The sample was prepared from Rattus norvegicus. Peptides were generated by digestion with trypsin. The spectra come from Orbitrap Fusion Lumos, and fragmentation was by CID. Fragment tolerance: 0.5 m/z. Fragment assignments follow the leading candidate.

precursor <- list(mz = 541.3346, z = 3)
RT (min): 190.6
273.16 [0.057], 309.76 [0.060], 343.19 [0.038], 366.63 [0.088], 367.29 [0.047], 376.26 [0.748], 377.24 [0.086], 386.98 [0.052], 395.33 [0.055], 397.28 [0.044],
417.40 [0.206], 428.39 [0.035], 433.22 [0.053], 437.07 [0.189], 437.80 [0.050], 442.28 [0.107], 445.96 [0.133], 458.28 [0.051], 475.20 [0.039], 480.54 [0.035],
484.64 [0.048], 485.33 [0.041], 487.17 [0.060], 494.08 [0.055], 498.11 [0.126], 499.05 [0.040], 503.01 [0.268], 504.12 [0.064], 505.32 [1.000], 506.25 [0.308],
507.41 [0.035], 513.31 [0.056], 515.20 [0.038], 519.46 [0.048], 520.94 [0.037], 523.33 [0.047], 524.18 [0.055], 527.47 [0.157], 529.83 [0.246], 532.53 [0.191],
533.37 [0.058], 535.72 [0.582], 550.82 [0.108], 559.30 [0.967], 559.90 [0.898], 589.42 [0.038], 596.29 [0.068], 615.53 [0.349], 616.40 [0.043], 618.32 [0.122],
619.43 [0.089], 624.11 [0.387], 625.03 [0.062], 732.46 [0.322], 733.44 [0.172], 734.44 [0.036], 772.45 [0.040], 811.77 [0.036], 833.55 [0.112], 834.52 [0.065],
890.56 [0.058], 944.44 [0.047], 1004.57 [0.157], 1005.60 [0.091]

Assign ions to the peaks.
376.26 y1 +K(tmt), 505.32 y2 +E, 618.32 y3 +L, 395.33 y5 2+ +GN, 343.19 b1 +(tmt)-L, 833.55 b5, 417.40 b5 2+, 1004.57 b7 +GN, 503.01 b7 2+, 624.11 b9 2+ +LE, 772.45 y5-NH3, 366.63 y4 2+ or b4 2+, 445.96 b6 2+ or y6 2+, 559.30 b8 2+ or y8 2+, 732.46 y4 or b4, 377.24 y1 M+1, 834.52 b5 M+1, 1005.60 b7 M+1

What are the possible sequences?
(tmt)-LYLITGNLEK(tmt) (0.99)

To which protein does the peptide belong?
Coatomer subunit alpha (Copa, G3V6T1), residues 709 to 718.

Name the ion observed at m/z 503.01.
The peak at m/z 503.01 is the ion b7 2+, which here means the first 7 residues (LYLITGN), charge 2+.

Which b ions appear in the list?
b1, b5, b7 and b9.